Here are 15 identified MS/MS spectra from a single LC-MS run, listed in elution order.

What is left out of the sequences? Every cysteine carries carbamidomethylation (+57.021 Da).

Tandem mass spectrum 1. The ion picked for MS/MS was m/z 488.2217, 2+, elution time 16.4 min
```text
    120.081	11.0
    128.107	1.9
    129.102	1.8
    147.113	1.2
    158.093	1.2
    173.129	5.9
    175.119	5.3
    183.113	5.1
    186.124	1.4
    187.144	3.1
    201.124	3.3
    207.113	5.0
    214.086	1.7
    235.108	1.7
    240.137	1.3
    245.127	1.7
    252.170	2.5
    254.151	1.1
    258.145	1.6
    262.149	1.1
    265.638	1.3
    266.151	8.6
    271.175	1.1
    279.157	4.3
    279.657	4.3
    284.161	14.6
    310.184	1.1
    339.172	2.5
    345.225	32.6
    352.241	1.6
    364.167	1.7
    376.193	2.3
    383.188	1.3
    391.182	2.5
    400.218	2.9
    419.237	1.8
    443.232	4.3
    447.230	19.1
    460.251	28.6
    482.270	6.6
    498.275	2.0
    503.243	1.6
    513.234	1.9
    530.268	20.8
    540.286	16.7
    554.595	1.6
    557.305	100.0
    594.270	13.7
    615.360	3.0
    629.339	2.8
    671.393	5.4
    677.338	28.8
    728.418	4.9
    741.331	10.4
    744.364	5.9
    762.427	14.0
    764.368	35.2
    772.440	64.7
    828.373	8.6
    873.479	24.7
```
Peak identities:
  175.119 y1 +R
  262.149 y2 +S
  376.193 y3 +N
  447.230 y4 +A
  594.270 y5 +M[Oxidation]
  741.331 y6 +F
  828.373 y7 +S
  235.108 b2 +FS
  158.093 y1-NH3
  245.127 y2-NH3
  530.268 y5-CH4SO
  677.338 y6-CH4SO
  764.368 y7-CH4SO
  364.167 b3-H2O
  207.113 a2
  120.081 Imm-F
Putative peptide: FSFM[Oxidation]ANSR (prob. 90%)
Error: +0.9 ppm; Bonds covered: 7 of 7; Protein: Dihydrolipoyl dehydrogenase (PPAR00522_LOCUS5763, A0A6U0UY25); Neutral mass: 974.429 Da

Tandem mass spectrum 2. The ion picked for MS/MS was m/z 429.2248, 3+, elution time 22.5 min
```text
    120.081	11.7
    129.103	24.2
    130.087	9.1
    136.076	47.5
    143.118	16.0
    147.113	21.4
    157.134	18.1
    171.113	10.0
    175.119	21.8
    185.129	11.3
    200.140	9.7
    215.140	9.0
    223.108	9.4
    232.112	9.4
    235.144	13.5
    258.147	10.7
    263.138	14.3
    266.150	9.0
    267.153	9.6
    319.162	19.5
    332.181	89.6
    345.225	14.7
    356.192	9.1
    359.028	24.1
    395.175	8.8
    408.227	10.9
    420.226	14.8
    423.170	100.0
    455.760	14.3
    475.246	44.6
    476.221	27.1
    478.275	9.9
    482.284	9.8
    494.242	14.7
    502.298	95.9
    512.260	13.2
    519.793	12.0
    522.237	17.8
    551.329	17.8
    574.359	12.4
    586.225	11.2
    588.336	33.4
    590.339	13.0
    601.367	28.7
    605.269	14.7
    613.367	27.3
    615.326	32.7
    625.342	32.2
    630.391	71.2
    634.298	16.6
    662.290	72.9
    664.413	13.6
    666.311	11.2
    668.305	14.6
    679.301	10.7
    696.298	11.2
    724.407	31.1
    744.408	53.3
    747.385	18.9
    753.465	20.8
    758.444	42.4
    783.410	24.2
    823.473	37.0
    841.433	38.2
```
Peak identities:
  147.113 y1 +K
  502.298 y5
  601.367 y6 +V
  263.138 b2 +VY
  423.170 b3 +C
  522.237 b4 +V
  129.103 y1-H2O
  130.087 y1-NH3
  258.147 y2-NH3
  235.144 a2
  395.175 a3
  494.242 a4
  356.192 internal AVGQ
  136.076 Imm-Y
Putative peptide: VYCVYVAVGQK (prob. 99%)
Error: -0.8 ppm; Bonds covered: 6 of 10; Protein: ATP synthase subunit alpha (PPAR00522_LOCUS16928, A0A7S0V9Y1); Neutral mass: 1284.653 Da

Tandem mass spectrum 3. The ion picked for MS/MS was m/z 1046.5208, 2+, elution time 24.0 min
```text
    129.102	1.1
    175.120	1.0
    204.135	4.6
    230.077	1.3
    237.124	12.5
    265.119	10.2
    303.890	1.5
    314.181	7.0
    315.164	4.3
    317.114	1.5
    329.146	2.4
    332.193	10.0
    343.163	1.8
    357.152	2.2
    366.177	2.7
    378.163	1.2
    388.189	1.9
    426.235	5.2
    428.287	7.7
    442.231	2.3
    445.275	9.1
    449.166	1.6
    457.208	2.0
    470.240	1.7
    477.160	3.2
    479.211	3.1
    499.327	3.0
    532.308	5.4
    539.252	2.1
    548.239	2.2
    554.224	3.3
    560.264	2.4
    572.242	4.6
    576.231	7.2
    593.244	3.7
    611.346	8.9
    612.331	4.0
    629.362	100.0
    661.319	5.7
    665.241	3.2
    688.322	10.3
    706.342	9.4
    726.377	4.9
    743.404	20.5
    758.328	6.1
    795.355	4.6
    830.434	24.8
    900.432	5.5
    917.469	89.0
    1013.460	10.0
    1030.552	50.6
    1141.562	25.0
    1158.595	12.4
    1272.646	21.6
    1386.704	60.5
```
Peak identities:
  204.135 y2 +GK
  332.193 y3 +Q
  445.275 y4 +L
  532.308 y5 +S
  629.362 y6 +P
  743.404 y7 +N
  830.434 y8 +S
  917.469 y9 +S
  1030.552 y10 +I
  1158.595 y11 +Q
  1272.646 y12 +N
  1386.704 y13 +N
  265.119 b2 +TY
  479.211 b4 +VD
  706.342 b6 +NL
  129.102 y1-H2O
  314.181 y3-H2O
  315.164 y3-NH3
  611.346 y6-H2O
  612.331 y6-NH3
  726.377 y7-NH3
  900.432 y9-NH3
  576.231 b5-NH3
  688.322 b6-H2O
  237.124 a2
  230.077 internal DN
  329.146 internal VDN
  343.163 internal DNL
  357.152 internal NNQ
  378.163 internal YVD
  426.235 internal PSLQ
  442.231 internal VDNL
Putative peptide: TYVDNLNNQISSNPSLQGK (prob. 99%)
Error: +1.8 ppm; Bonds covered: 14 of 18; Protein: superoxide dismutase (PPAR00522_LOCUS19972, A0A7S0VK88); Neutral mass: 2091.027 Da

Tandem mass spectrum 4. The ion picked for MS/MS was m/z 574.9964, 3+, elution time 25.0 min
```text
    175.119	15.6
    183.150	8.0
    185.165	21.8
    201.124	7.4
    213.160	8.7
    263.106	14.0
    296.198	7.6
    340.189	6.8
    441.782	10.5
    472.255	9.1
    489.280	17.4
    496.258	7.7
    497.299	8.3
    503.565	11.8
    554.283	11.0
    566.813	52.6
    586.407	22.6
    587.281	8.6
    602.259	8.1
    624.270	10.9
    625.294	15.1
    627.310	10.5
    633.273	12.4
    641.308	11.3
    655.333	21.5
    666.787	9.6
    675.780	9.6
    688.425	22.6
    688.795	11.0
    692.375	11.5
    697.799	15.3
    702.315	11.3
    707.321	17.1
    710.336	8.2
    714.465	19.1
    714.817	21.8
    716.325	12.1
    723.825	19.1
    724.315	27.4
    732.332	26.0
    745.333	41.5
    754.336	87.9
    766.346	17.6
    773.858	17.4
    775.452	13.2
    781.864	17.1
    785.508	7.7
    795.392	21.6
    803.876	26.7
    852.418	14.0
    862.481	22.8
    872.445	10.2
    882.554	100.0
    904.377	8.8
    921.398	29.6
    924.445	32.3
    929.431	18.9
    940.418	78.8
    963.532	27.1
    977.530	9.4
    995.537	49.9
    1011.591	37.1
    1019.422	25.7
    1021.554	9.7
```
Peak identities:
  175.119 y1 +R
  586.407 y5
  714.465 y6 +Q
  785.508 y7 +A
  882.554 y8 +P
  441.782 y8 2+
  1011.591 y9 +E
  497.299 y9-H2O 2+
Putative peptide: SVPLESVEPAQAIVKR (prob. 90%)
Error: -0.1 ppm; Bonds covered: 6 of 15; Neutral mass: 1721.967 Da

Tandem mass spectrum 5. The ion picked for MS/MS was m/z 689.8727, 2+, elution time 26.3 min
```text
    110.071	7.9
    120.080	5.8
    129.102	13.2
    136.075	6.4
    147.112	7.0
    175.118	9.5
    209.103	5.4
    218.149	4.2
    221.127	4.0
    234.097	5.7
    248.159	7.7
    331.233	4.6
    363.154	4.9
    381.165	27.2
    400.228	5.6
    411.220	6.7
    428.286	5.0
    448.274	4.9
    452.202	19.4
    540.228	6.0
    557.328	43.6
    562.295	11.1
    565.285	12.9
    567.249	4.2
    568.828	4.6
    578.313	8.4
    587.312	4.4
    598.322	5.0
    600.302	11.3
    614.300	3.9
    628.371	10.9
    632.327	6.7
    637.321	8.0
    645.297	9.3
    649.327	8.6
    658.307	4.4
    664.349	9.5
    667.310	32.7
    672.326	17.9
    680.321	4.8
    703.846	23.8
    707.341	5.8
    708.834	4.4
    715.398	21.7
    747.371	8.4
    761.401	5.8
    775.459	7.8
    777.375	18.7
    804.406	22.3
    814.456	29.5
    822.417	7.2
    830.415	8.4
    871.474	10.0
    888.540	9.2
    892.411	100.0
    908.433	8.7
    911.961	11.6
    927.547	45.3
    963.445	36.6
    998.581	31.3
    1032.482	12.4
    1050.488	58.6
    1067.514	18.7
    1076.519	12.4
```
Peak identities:
  147.112 y1 +K
  218.149 y2 +A
  331.233 y3 +L
  557.328 y5 +PE
  628.371 y6 +A
  715.398 y7 +S
  814.456 y8 +V
  927.547 y9 +I
  998.581 y10 +A
  381.165 b3 +GWH
  452.202 b4 +A
  565.285 b5 +I
  664.349 b6 +V
  822.417 b8 +SA
  129.102 y1-H2O
  363.154 b3-H2O
  804.406 b8-H2O
  411.220 internal APEL
  110.071 Imm-H
Putative peptide: GWHAIVSAPELAK (prob. 99%)
Error: -7.0 ppm; Bonds covered: 9 of 12; Protein: Clp R domain-containing protein (PPAR00522_LOCUS20450, A0A7S0YRK3); Neutral mass: 1377.731 Da
Probably co-isolated: IRYESQDASKLDLVSLTK, 3+, precursor 689.37. Ions: y2 248.159, y4 448.274, b4 562.295, b5 649.327, y8 888.540, b7 892.411, b8 963.445

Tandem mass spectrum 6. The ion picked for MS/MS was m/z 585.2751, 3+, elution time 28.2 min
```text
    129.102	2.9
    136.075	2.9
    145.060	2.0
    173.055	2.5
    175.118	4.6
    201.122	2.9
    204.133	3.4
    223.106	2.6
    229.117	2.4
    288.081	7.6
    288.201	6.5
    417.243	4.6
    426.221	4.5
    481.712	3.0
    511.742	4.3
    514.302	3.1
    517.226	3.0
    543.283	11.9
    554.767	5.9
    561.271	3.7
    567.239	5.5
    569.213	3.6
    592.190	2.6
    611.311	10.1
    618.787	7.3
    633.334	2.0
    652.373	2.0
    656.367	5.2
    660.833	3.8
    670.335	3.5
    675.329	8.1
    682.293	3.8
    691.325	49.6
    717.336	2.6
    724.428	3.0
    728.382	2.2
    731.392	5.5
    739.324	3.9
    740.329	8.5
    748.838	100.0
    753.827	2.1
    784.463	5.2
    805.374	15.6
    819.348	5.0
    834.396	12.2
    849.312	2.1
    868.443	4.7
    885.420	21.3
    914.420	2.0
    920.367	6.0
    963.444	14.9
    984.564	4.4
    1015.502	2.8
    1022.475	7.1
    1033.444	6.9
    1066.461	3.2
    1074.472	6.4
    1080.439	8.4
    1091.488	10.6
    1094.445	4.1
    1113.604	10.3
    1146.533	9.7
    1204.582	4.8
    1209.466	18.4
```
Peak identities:
  175.118 y1 +R
  288.201 y2 +L
  417.243 y3 +E
  426.221 y6 2+ +YRD
  554.767 y8 2+ +QE
  611.311 y9 2+ +L
  691.325 y10 2+ +C
  748.838 y11 2+ +D
  805.374 y12 2+ +I
  145.060 b2 +SG
  963.444 y7-NH3
  1204.582 y9-NH3
  740.329 y11-NH3 2+
  201.122 internal ID-CO
  229.117 internal ID
  136.075 Imm-Y
Putative peptide: SGIDCLQEYRDELR (prob. 99%)
Error: -3.8 ppm; Bonds covered: 9 of 13; Protein: Golgi apparatus protein 1 (PPAR00522_LOCUS16388, A0A7S0YM23); Neutral mass: 1752.803 Da
Probably co-isolated: DGDLLDVHHDMNALGK, 3+, precursor 583.94. Ions: b2 173.055, y2 204.133, b3 288.081, y6 633.334, y8 885.420, y9 1022.475

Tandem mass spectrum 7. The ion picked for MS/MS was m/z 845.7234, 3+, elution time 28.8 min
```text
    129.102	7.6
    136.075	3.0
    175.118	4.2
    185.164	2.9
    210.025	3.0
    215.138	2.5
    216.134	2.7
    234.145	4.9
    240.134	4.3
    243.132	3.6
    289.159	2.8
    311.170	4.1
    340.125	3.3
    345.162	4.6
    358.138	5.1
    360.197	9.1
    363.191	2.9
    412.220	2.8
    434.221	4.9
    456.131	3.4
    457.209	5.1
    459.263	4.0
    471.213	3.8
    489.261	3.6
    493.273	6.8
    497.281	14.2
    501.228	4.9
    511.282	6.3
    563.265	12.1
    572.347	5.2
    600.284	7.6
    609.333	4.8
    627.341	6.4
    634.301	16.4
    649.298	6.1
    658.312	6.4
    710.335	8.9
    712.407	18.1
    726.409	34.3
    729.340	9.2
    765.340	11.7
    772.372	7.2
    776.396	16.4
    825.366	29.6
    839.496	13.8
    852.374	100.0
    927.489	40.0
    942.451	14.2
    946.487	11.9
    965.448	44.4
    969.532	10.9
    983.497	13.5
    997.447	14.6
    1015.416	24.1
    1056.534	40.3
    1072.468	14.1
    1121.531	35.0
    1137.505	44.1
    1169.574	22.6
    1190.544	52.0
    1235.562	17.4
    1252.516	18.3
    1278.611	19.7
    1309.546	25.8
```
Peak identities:
  234.145 y2 +SK
  363.191 y3 +E
  434.221 y4 +A
  563.265 y5 +E
  634.301 y6 +A
  765.340 y7 +M
  852.374 y8 +S
  965.448 y9 +I
  1137.505 y11 +GD
  1252.516 y12 +D
  1309.546 y13 +G
  216.134 b2 +SK
  627.341 b7
  726.409 b8 +V
  839.496 b9 +I
  129.102 y1-H2O
  609.333 b7-H2O
  240.134 internal PAA
  311.170 internal PAAA
  412.220 internal PAAAT
  511.282 internal PAAATV
Putative peptide: SKPAAATVIEEEGDGDISMAEAESK (prob. 99%)
Error: -8.3 ppm; Bonds covered: 15 of 24; Protein: STI1 domain-containing protein (PPAR00522_LOCUS22116, A0A7S0VN33); Neutral mass: 2534.148 Da

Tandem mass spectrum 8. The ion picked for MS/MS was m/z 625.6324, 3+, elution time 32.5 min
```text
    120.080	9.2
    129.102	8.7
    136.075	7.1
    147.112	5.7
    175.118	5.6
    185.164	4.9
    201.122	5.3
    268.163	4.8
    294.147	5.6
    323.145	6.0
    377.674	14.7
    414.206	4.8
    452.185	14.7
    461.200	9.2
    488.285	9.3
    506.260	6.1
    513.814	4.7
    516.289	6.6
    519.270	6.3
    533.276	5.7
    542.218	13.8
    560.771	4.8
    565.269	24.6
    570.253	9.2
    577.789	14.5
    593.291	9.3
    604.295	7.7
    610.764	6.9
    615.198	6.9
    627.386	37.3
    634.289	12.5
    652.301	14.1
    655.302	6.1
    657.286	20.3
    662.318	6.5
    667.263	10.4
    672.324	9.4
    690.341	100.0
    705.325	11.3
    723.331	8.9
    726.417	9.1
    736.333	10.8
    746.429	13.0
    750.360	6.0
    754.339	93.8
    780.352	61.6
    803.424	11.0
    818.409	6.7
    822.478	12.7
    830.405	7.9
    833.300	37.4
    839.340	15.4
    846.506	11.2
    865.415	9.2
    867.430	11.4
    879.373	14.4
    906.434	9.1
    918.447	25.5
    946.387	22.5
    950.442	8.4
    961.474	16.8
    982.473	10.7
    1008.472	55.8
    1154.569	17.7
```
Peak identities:
  147.112 y1 +K
  294.147 y2 +M[Oxidation]
  570.253 y4 +FE
  657.286 y5 +S
  754.339 y6 +P
  377.674 y6 2+
  867.430 y7 +L
  323.145 b3 +GHQ
  452.185 b4 +E
  565.269 b5 +L
  652.301 b6 +S
  723.331 b7 +A
  780.352 b8 +G
  1008.472 b10 +ID
  129.102 y1-H2O
  506.260 y4-CH4SO
  593.291 y5-CH4SO
  690.341 y6-CH4SO
  736.333 y6-H2O
  803.424 y7-CH4SO
  918.447 y8-CH4SO
  634.289 b6-H2O
  705.325 b7-H2O
  201.122 internal LS
  461.200 internal PSFE
  120.080 Imm-F
Putative peptide: GHQELSAGIDLPSFEM[Oxidation]K (prob. 99%)
Error: -6.7 ppm; Bonds covered: 12 of 16; Neutral mass: 1873.875 Da

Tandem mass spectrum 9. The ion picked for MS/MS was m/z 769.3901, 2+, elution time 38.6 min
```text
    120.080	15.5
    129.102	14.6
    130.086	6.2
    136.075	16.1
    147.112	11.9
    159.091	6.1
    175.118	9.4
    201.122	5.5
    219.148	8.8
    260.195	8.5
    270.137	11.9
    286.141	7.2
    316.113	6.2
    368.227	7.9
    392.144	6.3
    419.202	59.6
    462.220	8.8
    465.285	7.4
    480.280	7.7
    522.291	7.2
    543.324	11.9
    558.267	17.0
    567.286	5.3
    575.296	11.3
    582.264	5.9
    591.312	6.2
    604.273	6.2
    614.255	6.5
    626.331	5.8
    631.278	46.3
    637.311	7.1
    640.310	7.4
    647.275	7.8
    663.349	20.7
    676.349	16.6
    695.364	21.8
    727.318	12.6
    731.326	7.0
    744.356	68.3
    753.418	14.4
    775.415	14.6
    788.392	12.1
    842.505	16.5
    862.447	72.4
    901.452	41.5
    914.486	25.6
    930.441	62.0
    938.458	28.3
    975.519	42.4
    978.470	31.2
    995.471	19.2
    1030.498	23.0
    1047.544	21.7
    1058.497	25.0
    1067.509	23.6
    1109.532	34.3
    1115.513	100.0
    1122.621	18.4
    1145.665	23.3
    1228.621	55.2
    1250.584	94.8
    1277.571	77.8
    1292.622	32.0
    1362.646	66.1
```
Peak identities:
  147.112 y1 +K
  260.195 y2 +I
  480.280 y4 +GY
  419.202 b3 +RFD
  631.278 b5 +PD
  744.356 b6 +L
  930.441 b7 +W
  1058.497 b8 +Q
  1115.513 b9 +G
  558.267 b9 2+
  129.102 y1-H2O
  130.086 y1-NH3
  591.312 y5-NH3
  614.255 b5-NH3
  1030.498 a8
  640.310 internal PDLWQ
  120.080 Imm-F
  136.075 Imm-Y
  159.091 Imm-W
Putative peptide: RFDPDLWQGYIK (prob. 99%)
Error: -4.5 ppm; Bonds covered: 8 of 11; Neutral mass: 1536.766 Da

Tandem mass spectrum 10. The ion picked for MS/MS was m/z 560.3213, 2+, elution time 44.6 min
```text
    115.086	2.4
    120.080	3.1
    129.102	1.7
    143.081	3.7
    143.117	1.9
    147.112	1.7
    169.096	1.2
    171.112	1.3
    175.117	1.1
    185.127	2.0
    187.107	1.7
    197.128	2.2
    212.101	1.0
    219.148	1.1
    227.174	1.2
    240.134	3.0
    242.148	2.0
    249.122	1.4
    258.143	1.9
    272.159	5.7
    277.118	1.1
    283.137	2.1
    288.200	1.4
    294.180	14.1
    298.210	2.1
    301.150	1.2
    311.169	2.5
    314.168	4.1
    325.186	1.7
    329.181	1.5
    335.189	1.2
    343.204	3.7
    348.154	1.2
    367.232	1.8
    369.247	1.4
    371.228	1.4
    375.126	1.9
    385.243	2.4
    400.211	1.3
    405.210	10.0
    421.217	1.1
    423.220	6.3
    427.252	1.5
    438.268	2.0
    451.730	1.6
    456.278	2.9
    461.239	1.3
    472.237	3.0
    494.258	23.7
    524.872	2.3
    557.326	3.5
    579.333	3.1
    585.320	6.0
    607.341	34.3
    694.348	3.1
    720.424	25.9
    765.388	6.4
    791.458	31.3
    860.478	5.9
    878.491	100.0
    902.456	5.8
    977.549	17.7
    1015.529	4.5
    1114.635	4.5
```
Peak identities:
  147.112 y1 +K
  294.180 y2 +F
  423.220 y3 +E
  494.258 y4 +A
  607.341 y5 +L
  720.424 y6 +I
  791.458 y7 +A
  878.491 y8 +S
  143.081 b2 +AA
  242.148 b3 +V
  329.181 b4 +S
  129.102 y1-H2O
  405.210 y3-H2O
  860.478 y8-H2O
  311.169 b4-H2O
  115.086 a2
  143.117 internal AV-CO
  169.096 internal VS-H2O
  171.112 internal AV
  185.127 internal AI
  187.107 internal VS
  227.174 internal IL
  240.134 internal AVS-H2O
  249.122 internal EF-CO
  258.143 internal AVS
  272.159 internal SAI
  277.118 internal EF
  298.210 internal AIL
  314.168 internal LAE
  348.154 internal AEF
  369.247 internal AILA
  371.228 internal VSAI
  385.243 internal SAIL
  427.252 internal ILAE
  461.239 internal LAEF
  120.080 Imm-F
Putative peptide: AAVSAILAEFK (prob. 99%)
Error: -4.9 ppm; Bonds covered: 9 of 10; Protein: MI domain-containing protein (PPAR00522_LOCUS18291, A0A7S0VHJ9); Neutral mass: 1118.628 Da

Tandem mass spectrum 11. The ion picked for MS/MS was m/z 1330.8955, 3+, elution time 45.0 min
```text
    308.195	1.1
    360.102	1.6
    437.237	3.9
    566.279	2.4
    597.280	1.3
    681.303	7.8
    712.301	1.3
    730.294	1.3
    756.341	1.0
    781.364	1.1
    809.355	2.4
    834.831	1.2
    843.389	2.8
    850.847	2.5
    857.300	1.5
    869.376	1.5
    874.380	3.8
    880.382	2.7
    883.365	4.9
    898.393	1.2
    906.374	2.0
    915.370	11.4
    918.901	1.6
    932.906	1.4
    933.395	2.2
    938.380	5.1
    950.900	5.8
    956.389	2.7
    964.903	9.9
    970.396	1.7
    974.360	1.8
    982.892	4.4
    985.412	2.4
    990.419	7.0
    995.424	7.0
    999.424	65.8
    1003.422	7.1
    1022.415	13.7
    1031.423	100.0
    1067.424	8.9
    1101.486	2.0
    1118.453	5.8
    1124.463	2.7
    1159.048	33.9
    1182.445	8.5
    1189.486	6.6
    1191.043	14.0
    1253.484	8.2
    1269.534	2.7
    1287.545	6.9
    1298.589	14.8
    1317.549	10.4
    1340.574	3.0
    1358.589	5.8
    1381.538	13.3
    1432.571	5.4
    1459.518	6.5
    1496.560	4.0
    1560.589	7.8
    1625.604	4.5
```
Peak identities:
  938.380 y8
  1067.424 y9 +E
  1182.445 y10 +D
  1253.484 y11 +A
  1381.538 y13 +GA
  1496.560 y14 +D
  1625.604 y15 +E
  982.892 y18 2+ +PLE
  1031.423 y19 2+ +P
  1101.486 b10
  1287.545 b12 +GE
  1358.589 b13 +A
  874.380 y8-CH4SO
  1003.422 y9-CH4SO
  1118.453 y10-CH4SO
  1189.486 y11-CH4SO
  1317.549 y13-CH4SO
  1432.571 y14-CH4SO
  950.900 y18-CH4SO 2+
  999.424 y19-CH4SO 2+
  1022.415 y19-H2O 2+
  1269.534 b12-H2O
  1340.574 b13-H2O
  308.195 internal LPP
  360.102 internal DED
  437.237 internal PPLE
  566.279 internal PPLEE
  681.303 internal PPLEED
Putative peptide: LGLSIDEDEEGEAVDEDLPPLEEDGAADEGSRM[Oxidation]EEVD (prob. 90%)
Error: -5.2 ppm; Bonds covered: 12 of 36; Protein: Histidine kinase/HSP90-like ATPase domain-containing protein (PPAR00522_LOCUS4329, A0A7S0YC02); Neutral mass: 3989.665 Da

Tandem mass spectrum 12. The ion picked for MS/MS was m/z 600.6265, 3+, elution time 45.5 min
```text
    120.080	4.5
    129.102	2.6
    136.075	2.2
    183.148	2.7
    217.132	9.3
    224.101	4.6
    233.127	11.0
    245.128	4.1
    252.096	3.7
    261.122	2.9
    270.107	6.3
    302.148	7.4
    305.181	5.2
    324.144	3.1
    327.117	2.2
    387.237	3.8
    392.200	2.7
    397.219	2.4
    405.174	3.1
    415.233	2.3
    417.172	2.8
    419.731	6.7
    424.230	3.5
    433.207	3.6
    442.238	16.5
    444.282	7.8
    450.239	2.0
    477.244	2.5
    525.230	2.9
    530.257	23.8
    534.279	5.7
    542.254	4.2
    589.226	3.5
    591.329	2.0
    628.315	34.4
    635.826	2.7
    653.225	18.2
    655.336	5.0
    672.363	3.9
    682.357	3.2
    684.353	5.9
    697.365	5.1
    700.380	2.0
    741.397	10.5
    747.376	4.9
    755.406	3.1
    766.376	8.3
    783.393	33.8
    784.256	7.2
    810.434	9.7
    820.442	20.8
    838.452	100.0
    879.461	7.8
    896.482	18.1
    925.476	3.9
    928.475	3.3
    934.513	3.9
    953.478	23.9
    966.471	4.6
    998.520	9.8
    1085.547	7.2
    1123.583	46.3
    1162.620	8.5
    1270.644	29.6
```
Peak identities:
  305.181 y3 +GTK
  442.238 y4 +H
  628.315 y5 +W
  741.397 y6 +I
  838.452 y7 +P
  419.731 y7 2+
  953.478 y8 +D
  477.244 y8 2+
  1123.583 y10 +GL
  1270.644 y11 +F
  635.826 y11 2+
  684.353 y12 2+ +P
  270.107 b3 +DGP
  129.102 y1-H2O
  424.230 y4-H2O
  820.442 y7-H2O
  252.096 b3-H2O
  217.132 internal PF-CO
  233.127 internal PY-CO
  245.128 internal PF
  261.122 internal PY
  302.148 internal PFG
  324.144 internal WH
  397.219 internal PIW
  415.233 internal PFGL
  433.207 internal FGLD
  530.257 internal PFGLD
  534.279 internal PIWH
  120.080 Imm-F
  136.075 Imm-Y
Putative peptide: DGPYPFGLDPIWHGTK (prob. 99%)
Error: -5.7 ppm; Bonds covered: 10 of 15; Protein: V-type proton ATPase subunit a (PPAR00522_LOCUS17434, A0A7S0VAI9); Neutral mass: 1798.858 Da

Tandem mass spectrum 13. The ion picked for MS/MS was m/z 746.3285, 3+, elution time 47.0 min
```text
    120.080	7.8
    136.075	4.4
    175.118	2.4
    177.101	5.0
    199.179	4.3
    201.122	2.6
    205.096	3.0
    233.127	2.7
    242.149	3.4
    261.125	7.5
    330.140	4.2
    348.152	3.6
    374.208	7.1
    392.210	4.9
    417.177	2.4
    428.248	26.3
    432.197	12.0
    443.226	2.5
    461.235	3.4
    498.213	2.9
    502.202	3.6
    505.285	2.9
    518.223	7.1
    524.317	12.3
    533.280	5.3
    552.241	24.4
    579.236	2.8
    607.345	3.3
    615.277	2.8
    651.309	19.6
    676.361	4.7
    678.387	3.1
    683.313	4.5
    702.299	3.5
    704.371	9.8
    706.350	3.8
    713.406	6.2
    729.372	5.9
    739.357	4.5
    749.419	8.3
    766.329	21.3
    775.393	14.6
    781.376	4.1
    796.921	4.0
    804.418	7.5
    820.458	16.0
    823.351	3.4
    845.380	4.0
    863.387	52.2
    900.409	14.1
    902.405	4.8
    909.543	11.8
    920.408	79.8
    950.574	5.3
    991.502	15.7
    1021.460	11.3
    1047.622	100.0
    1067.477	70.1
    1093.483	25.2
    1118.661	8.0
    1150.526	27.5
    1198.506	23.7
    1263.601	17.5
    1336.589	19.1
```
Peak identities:
  392.210 y4
  552.241 y5 +C
  651.309 y6 +V
  766.329 y7 +D
  863.387 y8 +P
  432.197 y8 2+
  920.408 y9 +G
  1067.477 y10 +F
  1198.506 y11 +M
  205.096 b2 +GF
  579.236 b6
  845.380 y8-H2O
  902.405 y9-H2O
  1021.460 b10-H2O
  177.101 a2
  201.122 internal SI
  330.140 internal PYS-H2O
  348.152 internal PYS
  417.177 internal FGPD
  461.235 internal PYSI
  120.080 Imm-F
  136.075 Imm-Y
Putative peptide: GFSGETPYSIMFGPDVCGSTK (prob. 99%)
Error: -8.0 ppm; Bonds covered: 10 of 20; Protein: Calreticulin (PPAR00522_LOCUS11289, A0A7S0YGD2); Neutral mass: 2235.964 Da

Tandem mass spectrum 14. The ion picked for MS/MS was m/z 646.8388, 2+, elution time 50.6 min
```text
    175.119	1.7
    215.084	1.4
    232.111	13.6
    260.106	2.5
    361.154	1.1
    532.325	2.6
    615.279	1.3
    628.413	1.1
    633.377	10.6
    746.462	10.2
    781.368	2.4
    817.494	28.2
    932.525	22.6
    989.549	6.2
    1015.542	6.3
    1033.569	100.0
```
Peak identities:
  175.119 y1 +R
  532.325 y4 +MLI
  633.377 y5 +T
  746.462 y6 +L
  817.494 y7 +A
  932.525 y8 +D
  1033.569 y9 +T
  260.106 b2 +CV
  361.154 b3 +T
  232.111 a2
Putative peptide: CVTDALTMLIR (prob. 99%)
Error: +0.2 ppm; Bonds covered: 7 of 10; Neutral mass: 1291.663 Da

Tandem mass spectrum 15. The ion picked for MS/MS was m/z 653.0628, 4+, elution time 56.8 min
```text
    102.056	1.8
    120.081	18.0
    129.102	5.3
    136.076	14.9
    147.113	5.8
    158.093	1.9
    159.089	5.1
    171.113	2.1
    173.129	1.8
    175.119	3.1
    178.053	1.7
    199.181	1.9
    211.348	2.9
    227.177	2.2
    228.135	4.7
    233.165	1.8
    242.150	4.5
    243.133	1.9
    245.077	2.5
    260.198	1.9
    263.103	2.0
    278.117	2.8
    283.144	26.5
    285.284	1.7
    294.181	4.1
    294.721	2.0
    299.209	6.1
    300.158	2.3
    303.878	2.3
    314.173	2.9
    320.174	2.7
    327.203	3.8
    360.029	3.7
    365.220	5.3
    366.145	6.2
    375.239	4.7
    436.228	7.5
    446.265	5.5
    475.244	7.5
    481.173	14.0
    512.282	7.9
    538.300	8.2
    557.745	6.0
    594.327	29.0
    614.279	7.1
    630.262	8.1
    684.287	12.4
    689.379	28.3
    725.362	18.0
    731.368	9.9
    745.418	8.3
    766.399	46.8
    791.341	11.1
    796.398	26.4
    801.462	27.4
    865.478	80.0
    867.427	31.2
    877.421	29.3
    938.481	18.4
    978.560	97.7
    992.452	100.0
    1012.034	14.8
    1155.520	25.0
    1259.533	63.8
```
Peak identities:
  147.113 y1 +K
  594.327 y6
  725.362 y7 +M
  796.398 y8 +A
  867.427 y9 +A
  938.481 y10 +A
  245.077 b2 +ED
  1259.533 b11
  630.262 b11 2+
  129.102 y1-H2O
  299.209 y3-H2O
  731.368 y15-H2O 2+
  684.287 b6-H2O
  102.056 a1
  228.135 internal GAV
  242.150 internal AVA
  314.173 internal AEI
  136.076 Imm-Y
Putative peptide: EDAKEEIDEAEIEAVAAAMGYGAVK (prob. 90%)
Error: +0.3 ppm; Bonds covered: 8 of 24; Protein: arginine--tRNA ligase (PPAR00522_LOCUS6574, A0A6U0UU46); Neutral mass: 2608.222 Da

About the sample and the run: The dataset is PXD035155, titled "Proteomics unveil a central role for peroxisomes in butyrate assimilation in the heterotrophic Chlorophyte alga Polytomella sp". Species sampled: Polytomella sp. SAG 198.80. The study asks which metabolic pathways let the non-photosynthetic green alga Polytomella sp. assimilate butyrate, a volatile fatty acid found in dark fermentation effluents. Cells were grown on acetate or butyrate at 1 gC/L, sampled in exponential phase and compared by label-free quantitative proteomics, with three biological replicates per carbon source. Conditions of this sample: strain: SAG 198.80; material: cells; medium: HAP medium with acetate (1 gC/L); time: exponential growth phase. Protease: trypsin. Spectra from Q Exactive HF.